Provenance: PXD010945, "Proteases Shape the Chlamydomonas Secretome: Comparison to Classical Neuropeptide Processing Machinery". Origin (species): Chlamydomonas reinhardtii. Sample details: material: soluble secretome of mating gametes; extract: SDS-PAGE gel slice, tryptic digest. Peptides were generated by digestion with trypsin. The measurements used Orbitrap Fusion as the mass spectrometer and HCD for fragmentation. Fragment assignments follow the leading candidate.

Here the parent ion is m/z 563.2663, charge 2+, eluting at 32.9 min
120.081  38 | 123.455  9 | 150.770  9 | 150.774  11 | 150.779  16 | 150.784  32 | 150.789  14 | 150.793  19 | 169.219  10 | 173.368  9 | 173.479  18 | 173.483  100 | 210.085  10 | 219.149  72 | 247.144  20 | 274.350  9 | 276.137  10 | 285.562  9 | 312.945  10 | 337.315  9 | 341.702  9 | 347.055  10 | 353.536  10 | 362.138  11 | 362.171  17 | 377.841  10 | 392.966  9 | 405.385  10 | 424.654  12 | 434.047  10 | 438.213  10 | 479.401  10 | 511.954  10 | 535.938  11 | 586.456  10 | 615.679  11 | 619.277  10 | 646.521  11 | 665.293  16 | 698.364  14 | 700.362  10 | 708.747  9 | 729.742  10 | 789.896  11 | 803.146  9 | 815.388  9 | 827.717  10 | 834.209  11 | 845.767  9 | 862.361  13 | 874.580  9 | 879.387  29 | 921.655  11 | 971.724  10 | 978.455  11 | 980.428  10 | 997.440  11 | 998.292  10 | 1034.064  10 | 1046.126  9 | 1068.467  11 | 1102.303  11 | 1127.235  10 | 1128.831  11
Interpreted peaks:
* 665.293 = y5
* 879.387 = y7 +DV
* 978.455 = y8 +V
* 247.144 = b2 +FV
* 362.171 = b3 +D
* 700.362 = y6-64
* 815.388 = y7-64
* 862.361 = y7-17
* 219.149 = a2
* 362.138 = internal DVM(ox)
* 120.081 = imm(F)
First choice: FVDVM(ox)KEQN
P(correct): 65%
Runners-up: something else (35%)
Neutral mass: 1124.518 Da